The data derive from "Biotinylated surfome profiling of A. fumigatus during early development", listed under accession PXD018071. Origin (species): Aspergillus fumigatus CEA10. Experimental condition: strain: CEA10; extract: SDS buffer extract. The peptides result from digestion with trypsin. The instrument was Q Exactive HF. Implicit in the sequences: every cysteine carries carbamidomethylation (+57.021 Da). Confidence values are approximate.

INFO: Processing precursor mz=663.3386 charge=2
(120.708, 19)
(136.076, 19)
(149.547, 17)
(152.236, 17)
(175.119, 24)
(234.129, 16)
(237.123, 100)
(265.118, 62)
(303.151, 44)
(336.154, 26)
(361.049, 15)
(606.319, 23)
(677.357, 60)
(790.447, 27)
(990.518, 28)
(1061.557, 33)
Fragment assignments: 175.119 = y1, 606.319 = y6, 677.357 = y7, 790.447 = y8, 990.518 = y10, 1061.557 = y11, 265.118 = b2, 336.154 = b3, 237.123 = a2, 136.076 = immonium Y
First choice: TYAAEIASAVSSR
Probability correct: 99%
Formula: C56H92N16O21; Monoisotopic mass: 1324.6623 Da; Backbone bonds with an ion: 6 of 12; Species: Aspergillus fumigatus; Observed mass: 1324.663 Da